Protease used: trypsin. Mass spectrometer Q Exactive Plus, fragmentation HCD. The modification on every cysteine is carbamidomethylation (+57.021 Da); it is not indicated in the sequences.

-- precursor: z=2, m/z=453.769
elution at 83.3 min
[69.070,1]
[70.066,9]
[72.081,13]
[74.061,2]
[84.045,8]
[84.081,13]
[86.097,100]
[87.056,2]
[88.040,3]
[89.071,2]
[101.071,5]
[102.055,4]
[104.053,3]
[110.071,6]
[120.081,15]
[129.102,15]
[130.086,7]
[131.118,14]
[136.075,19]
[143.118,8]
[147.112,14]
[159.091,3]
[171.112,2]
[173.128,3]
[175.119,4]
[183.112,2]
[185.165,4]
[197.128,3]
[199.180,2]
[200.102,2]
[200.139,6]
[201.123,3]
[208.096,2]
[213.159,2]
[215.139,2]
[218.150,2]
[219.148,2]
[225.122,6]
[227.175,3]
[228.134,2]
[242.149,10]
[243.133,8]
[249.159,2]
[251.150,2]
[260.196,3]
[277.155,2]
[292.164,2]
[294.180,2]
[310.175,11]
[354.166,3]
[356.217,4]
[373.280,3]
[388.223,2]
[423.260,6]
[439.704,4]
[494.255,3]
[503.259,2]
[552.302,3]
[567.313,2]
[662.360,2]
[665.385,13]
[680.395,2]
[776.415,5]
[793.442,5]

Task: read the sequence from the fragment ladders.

The precursor ion (m/z 453.769, charge 2+) has a neutral mass of 905.523 Da.

Starting from water plus a proton (19.018), the y series reads from the C-terminus:
y1 147.112: +128.094 = K
y2 310.175: +163.063 = Y
y3 423.260: +113.085 = L/I
y4 552.302: +129.042 = E
y5 665.385: +113.083 = L/I
y6 793.442: +128.057 = Q
Between the last y ion and the whole peptide (MH+): 113.09 = L/I

The matched peptide reads LQLELYK and has a calculated mass of 905.522 Da. These steps cannot tell L from I.

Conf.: near certain, 99%
Fragment ions: 84.045 [imm(E-H2O)], 84.081 [imm(K-NH3)], 86.097 [imm(L/I)], 101.071 [imm(Q)], 102.055 [imm(E)], 129.102 [y1-H2O], 130.086 [y1-NH3], 136.075 [imm(Y)], 147.112 [y1], 215.139 [internal LE-CO], 225.122 [b2-NH3], 242.149 [b2], 243.133 [internal LE], 249.159 [internal LY-CO], 277.155 [internal LY], 292.164 [y2-H2O], 310.175 [y2], 356.217 [internal LEL], 388.223 [y6-H2O++], 423.260 [y3], 552.302 [y4], 665.385 [y5], 776.415 [y6-NH3], 793.442 [y6]